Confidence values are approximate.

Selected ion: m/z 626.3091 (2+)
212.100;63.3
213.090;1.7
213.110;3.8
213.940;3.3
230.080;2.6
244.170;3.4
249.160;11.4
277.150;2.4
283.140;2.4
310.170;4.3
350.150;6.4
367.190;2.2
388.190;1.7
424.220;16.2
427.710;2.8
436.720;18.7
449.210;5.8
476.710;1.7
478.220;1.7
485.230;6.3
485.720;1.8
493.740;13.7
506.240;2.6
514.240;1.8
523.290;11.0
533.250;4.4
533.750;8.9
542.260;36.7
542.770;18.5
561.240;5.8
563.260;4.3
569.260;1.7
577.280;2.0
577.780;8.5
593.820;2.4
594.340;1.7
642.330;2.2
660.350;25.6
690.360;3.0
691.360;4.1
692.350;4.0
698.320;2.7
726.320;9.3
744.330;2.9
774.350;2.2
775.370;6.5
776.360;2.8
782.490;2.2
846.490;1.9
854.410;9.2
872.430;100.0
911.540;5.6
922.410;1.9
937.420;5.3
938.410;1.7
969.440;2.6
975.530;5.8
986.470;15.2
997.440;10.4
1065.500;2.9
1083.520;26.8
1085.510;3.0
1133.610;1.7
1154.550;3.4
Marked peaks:
310.170: y2
424.220: y4
523.290: y5
660.350: y6
775.370: y7
388.190: y7²⁺
872.430: y8
436.720: y8²⁺
986.470: y9
493.740: y9²⁺
1083.520: y10
542.260: y10²⁺
1154.550: y11
577.780: y11²⁺
854.410: y8-H2O
427.710: y8-H2O²⁺
969.440: y9-NH3
485.230: y9-NH3²⁺
1065.500: y10-H2O
533.250: y10-H2O²⁺
533.750: y10-NH3²⁺
569.260: y11-NH3²⁺
283.140: internal-APN
561.240: internal-PNPDH
563.260: internal-PDHVGG
Top hit: PAPNPDHVGGYK
Probability correct: 0.99
Modified residues: none; Monoisotopic mass: 1250.6044 Da; Error: -0.6 ppm; Matched intensity: 61%; Cleavages seen: 9 of 11; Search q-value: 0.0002; Protein match: Electrogenic aspartate/glutamate antiporter SLC25A13, mitochondrial (Slc25a13, F1LZW6); Position in protein: 631-642; Species: Rattus norvegicus; Measured neutral mass: 1250.604 Da

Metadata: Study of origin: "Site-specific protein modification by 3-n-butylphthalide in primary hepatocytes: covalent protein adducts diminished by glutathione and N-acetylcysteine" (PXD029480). The biological material was derived from Rattus norvegicus. The proteins were cleaved with trypsin. Measured on Q Exactive HF-X.